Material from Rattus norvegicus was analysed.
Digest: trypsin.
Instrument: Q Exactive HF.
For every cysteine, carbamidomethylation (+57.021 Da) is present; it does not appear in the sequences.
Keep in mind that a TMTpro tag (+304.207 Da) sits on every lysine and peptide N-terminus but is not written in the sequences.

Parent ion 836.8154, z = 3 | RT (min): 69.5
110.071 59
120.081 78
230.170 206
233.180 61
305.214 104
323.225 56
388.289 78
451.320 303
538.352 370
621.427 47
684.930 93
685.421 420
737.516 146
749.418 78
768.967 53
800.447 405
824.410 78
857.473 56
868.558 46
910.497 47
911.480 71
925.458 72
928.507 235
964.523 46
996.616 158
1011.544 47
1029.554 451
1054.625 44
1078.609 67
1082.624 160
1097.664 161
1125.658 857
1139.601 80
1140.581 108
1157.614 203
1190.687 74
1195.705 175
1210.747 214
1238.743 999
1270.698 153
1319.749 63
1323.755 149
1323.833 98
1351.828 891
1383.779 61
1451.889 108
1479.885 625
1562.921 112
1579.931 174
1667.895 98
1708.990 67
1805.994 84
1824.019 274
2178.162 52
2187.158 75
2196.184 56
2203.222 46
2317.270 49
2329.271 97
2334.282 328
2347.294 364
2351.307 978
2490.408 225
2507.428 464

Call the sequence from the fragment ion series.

The neutral mass of the precursor (m/z 836.8154, 3+) is 2507.424 Da.

Starting from water plus a proton (19.018), the y series reads from the C-terminus:
y1 451.320: +432.302 = K(+304.21)
y2 538.352: +87.032 = S
y3 685.421: +147.069 = F
y4 800.447: +115.026 = D
y5 928.507: +128.060 = Q
y6 1029.554: +101.047 = T
y7 1157.614: +128.060 = Q
y8 1270.698: +113.084 = L/I
y9 1383.779: +113.081 = L/I
From the final y ion to the full peptide (MH+): 1124.65 = a gap of unknown composition

b ions in order from the N-terminus, measured from a proton (1.007):
b1 737.516: +736.509 = K(+304.21) with the terminal +304.21
b2 868.558: +131.042 = M
b3 996.616: +128.058 = Q
b4 1125.658: +129.042 = E
b5 1238.743: +113.085 = L/I
b6 1351.828: +113.085 = L/I
b7 1479.885: +128.057 = Q
b9 1708.990: +229.105 = a gap (could be Q + T, in either order)
b10 1824.019: +115.029 = D
End of the b ladder to MH+ - H2O: 666.40 = a gap of unknown composition

The peptide KMQELLQTQDFSK is the match, with a theoretical mass of 2507.424 Da. Note that the steps do not separate L from I.

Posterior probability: 0.99
Fragment ions:
immonium F 120.081
cleaved tag 305.214
y1 451.320
y2 538.352
y3 685.421
b1 737.516
y4 800.447
b2 868.558
y5-H2O 910.497
y5-NH3 911.480
y5 928.507
b3 996.616
y6-H2O 1011.544
y6 1029.554
a4 1097.664
b4 1125.658
y7-H2O 1139.601
y7-NH3 1140.581
y7 1157.614
a5 1210.747
b5 1238.743
y8 1270.698
a6 1323.833
b6 1351.828
y9 1383.779
a7 1451.889
b7 1479.885
b8-H2O 1562.921
b9 1708.990
b10-H2O 1805.994
b10 1824.019